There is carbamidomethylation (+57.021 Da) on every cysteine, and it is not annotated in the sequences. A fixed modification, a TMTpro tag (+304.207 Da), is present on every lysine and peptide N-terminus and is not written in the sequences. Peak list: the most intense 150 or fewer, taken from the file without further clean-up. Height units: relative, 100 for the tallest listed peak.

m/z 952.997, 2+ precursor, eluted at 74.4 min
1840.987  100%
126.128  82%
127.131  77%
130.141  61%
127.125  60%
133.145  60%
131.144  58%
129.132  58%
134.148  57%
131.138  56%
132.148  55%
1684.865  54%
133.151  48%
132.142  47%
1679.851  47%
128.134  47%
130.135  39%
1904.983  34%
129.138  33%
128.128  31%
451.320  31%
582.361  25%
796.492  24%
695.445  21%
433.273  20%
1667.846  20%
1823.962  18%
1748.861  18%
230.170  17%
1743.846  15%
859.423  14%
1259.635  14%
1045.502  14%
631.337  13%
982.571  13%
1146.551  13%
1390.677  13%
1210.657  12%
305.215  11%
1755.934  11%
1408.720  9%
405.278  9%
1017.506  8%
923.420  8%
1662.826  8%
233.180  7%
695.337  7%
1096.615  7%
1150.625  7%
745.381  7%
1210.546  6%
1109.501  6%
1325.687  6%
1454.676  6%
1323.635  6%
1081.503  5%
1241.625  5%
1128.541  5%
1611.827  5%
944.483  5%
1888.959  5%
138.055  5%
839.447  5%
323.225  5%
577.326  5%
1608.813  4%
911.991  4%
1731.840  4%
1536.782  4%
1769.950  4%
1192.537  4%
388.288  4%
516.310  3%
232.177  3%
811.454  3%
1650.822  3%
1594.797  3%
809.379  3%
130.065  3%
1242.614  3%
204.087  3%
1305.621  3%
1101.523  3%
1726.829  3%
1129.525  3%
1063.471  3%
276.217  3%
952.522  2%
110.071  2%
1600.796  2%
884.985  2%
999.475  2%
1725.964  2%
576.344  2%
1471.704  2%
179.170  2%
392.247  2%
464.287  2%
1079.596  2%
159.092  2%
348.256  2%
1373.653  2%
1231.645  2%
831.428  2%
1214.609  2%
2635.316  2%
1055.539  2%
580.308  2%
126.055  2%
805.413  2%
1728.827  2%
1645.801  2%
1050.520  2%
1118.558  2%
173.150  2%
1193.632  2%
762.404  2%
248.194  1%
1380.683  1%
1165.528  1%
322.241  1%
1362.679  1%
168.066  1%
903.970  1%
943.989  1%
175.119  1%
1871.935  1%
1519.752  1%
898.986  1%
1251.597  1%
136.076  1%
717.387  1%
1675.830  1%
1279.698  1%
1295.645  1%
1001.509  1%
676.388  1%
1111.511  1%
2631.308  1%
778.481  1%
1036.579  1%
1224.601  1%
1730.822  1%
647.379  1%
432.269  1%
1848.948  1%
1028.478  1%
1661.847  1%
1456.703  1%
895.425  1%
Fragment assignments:
y1: 451.32
y2: 582.36
y3: 695.45
y4: 796.49
y5: 982.57
y6: 1096.62
y7: 1210.66
y8: 1325.69
b1: 433.27
b2: 580.31
b3: 695.34
b4: 809.38
b5: 923.42
b6: 1109.50
b7: 1210.55
b8: 1323.64
b9: 1454.68
y4-H2O: 778.48
y6-NH3: 1079.60
y7-NH3: 1193.63
y9-CH4SO: 1408.72
b2-CH4SO: 516.31
b3-CH4SO: 631.34
b4-CH4SO: 745.38
b5-CH4SO: 859.42
b6-CH4SO: 1045.50
b7-CH4SO: 1146.55
b7-H2O: 1192.54
b8-CH4SO: 1259.64
b8-H2O: 1305.62
b9-CH4SO: 1390.68
a1: 405.28
a5: 895.43
a6: 1081.50
a8: 1295.65
prec-H2O^2+: 943.99
prec-NH3^2+: 944.48
prec: 1904.98
imm(W): 159.09
whole tag: 305.22
reporter ion: 126.13
reporter ion: 127.13
reporter ion: 127.13
reporter ion: 128.13
reporter ion: 128.13
reporter ion: 129.13
reporter ion: 129.14
reporter ion: 130.14
reporter ion: 130.14
reporter ion: 131.14
reporter ion: 131.14
reporter ion: 132.14
reporter ion: 132.15
reporter ion: 133.15
reporter ion: 133.15
reporter ion: 134.15
Putative IDs:
#1 QM(+15.99)DNNWTLMK, very high
Theoretical neutral mass: 1903.9781 Da
Intensity explained: 71%
Bonds covered: 9 of 9
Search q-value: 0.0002
Protein: Xaa-Pro aminopeptidase 1 (Xpnpep1, O54975)
Species: Rattus norvegicus
Order not fixed by the main ion series: none

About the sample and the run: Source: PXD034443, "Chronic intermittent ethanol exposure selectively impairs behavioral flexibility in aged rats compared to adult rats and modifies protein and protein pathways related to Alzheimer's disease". The sample material stems from Rattus norvegicus. Recorded for this sample: material: hippocampus; time: young adult (8 weeks old at start); tmt mix: ethanol gavage and water gavage rats; fraction: 6. The digesting enzyme was trypsin. The experiment used Q Exactive HF as its mass spectrometer.